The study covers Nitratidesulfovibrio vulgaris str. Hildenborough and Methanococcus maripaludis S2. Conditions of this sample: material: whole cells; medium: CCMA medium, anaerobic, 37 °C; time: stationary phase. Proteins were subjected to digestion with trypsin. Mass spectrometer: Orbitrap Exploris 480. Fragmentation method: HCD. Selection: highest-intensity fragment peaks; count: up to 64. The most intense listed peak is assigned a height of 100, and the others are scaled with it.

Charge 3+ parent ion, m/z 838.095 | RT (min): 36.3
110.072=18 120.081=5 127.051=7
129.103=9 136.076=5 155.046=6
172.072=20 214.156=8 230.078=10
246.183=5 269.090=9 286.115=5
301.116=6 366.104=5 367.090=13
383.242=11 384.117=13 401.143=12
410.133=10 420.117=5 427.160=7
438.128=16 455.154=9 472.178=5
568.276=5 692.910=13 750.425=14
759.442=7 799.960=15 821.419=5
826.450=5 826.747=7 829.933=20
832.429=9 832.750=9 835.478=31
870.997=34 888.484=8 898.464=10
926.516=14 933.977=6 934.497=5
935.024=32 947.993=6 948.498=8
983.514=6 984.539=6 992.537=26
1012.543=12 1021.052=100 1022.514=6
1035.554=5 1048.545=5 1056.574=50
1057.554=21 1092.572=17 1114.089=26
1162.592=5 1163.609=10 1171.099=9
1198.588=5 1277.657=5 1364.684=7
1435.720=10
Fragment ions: 110.07 (imm. H) | 120.08 (imm. F) | 129.10 (y1-H2O+) | 155.05 (b2-NH3+) | 172.07 (b2+) | 230.08 (int ND) | 246.18 (y2+) | 269.09 (b3-NH3+) | 286.12 (b3+) | 301.12 (int NDA) | 383.24 (y3+) | 384.12 (b4-NH3+) | 401.14 (b4+) | 455.15 (b5-NH3+) | 472.18 (b5+) | 692.91 (y12++) | 750.43 (y13++) | 799.96 (y14++) | 835.48 (y15++) | 871.00 (y16++) | 926.52 (y17-NH3++) | 935.02 (y17++) | 992.54 (y18++) | 1012.54 (y19-NH3++) | 1021.05 (y19++) | 1056.57 (y20++) | 1114.09 (y21++) | 1162.59 (y22-NH3++) | 1171.10 (y22++)
First choice: GNNDAGDQAAVDALRLSFNSLHVK (confident, 99%)
Elemental formula: C106H170N34O37
Calculated mass: 2511.2466 Da
Matched intensity: 65%
Bond coverage: 13 of 23
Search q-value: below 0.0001
Protein: Fructose-1,6-bisphosphatase (glpX, Q72BU5)
Precursor neutral mass: 2511.263 Da
Order not shown by the fragments: G1-N2, A13-L21, V23-K24
Further peaks fit a co-eluting peptide: QIASNAGFEGSIVVER/2 at m/z 838.94, with 759.44 (y7+) | 888.48 (y8+) | 1035.55 (y9+) | 1092.57 (y10+) | 1163.61 (y11+) | 1277.66 (y12+) | 1364.68 (y13+) | 1435.72 (y14+)